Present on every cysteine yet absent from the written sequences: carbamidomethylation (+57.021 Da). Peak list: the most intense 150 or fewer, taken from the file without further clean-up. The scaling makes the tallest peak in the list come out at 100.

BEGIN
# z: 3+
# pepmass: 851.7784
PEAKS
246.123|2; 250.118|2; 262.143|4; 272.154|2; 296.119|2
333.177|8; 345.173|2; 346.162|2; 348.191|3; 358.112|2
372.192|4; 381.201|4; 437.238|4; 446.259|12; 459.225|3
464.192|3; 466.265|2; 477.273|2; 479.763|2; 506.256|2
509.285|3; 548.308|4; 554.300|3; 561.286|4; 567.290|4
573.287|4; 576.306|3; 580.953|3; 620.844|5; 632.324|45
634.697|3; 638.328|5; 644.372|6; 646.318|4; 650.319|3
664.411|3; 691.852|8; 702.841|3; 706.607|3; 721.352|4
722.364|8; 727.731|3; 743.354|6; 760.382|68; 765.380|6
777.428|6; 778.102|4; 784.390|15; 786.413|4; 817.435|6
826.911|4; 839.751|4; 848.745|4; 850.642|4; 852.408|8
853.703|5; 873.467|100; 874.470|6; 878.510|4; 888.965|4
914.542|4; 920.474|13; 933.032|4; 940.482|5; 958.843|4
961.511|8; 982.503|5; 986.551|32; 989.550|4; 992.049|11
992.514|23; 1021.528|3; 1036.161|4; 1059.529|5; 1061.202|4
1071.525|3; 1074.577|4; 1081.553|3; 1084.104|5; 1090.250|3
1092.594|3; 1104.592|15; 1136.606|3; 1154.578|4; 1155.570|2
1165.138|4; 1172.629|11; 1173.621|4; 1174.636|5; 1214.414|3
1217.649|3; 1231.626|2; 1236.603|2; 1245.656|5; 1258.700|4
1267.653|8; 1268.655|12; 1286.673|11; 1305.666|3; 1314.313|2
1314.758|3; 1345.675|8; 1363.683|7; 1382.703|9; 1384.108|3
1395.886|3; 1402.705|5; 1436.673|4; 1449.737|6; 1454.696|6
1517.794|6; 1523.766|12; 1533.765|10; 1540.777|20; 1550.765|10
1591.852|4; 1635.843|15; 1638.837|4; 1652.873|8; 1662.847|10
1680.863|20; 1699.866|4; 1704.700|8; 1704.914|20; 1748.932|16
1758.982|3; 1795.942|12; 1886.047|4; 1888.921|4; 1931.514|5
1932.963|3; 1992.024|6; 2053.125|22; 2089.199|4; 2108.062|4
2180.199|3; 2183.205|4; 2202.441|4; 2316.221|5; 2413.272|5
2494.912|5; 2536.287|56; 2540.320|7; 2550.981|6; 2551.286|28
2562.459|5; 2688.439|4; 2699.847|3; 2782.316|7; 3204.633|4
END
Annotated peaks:
m/z 262.14: y2
m/z 333.18: y3
m/z 446.26: y4
m/z 561.29: y5
m/z 632.32: y6
m/z 760.38: y7
m/z 873.47: y8
m/z 437.24: y8++
m/z 986.55: y9
m/z 1172.63: y10
m/z 1286.67: y11
m/z 1449.74: y12
m/z 817.44: y14++
m/z 573.29: b5
m/z 920.47: b8
m/z 1104.59: b10
m/z 1267.65: b11
m/z 784.39: b13++
m/z 1680.86: b14
m/z 961.51: b16++
m/z 2108.06: b18
m/z 743.35: y7-NH3
m/z 1268.66: y11-H2O
m/z 982.50: y17-NH3++
m/z 1363.68: b12-H2O
m/z 1550.77: b13-NH3
m/z 1662.85: b14-H2O
m/z 888.97: b15-NH3++
m/z 1652.87: a14
m/z 348.19: int LFS
m/z 464.19: int YNW
m/z 874.47: y8 isotope
Assignment: SKDELFSIALYNWLIQADLADK
Confidence: secure
Could also be: none in contention
PTMs: none
Elemental formula: C118H181N27O36
Error: -1.1 ppm
Bond coverage: 13 of 21
Organism: Mus musculus
Measured neutral mass: 2552.313 Da

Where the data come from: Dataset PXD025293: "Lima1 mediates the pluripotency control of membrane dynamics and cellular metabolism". Species: Mus musculus. The study examines the role of Lima1 in mouse embryos and pluripotent stem cells, including its control by the naive pluripotency circuit and its function in membrane blebbing and mitochondrial energetics. This proteomics dataset identifies potential Lima1 interactors by proximity-dependent biotinylation followed by enrichment of biotinylated peptides. Experimental condition: treatment: proximity-dependent biotinylation of Lima1 interactors; extract: anti-biotin antibody enrichment of biotinylated peptides. Proteins were subjected to digestion with trypsin. The measurements were made on timsTOF Pro. Processing: isotope clusters collapsed and converted to charge 1; other peaks left as measured.